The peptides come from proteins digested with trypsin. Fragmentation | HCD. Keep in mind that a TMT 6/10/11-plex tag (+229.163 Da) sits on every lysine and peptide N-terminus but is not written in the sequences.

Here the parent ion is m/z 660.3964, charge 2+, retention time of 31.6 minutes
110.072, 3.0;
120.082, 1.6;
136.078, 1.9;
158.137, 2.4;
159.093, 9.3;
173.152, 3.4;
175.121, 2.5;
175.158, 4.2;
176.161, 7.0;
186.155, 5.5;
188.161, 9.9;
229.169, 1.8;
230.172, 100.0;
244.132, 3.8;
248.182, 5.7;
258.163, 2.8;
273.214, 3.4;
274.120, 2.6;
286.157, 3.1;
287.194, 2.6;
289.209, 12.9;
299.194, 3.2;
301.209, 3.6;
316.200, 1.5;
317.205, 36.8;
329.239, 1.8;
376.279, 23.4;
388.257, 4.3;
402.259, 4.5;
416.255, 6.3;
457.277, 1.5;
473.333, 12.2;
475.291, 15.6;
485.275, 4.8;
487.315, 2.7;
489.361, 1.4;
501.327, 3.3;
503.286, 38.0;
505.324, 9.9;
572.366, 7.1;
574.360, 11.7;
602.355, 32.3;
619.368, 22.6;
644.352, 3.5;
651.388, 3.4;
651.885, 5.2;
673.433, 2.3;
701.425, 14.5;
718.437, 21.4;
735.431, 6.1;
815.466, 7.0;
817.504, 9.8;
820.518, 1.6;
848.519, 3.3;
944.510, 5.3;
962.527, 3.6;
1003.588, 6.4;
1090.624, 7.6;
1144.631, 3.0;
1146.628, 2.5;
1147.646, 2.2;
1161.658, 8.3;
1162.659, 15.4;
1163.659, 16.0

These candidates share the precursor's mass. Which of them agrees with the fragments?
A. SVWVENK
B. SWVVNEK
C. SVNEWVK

Best fit: B
The number of matched b and y ions is 8 for A, 12 for B and 4 for C.

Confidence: 99%
Fragment assignments:
imm. W: 159.093
cleaved tag: 230.172
internal WV-CO: 258.163
internal WV: 286.157
a1+: 289.209
b1+: 317.205
y1+: 376.279
a2+: 475.291
b2-H2O+: 485.275
y2-H2O+: 487.315
b2+: 503.286
y2+: 505.324
a3+: 574.360
b3+: 602.355
y3+: 619.368
precursor-H2O++: 651.388
precursor-NH3++: 651.885
a4+: 673.433
b4+: 701.425
y4+: 718.437
b5+: 815.466
y5+: 817.504
b6+: 944.510
y6+: 1003.588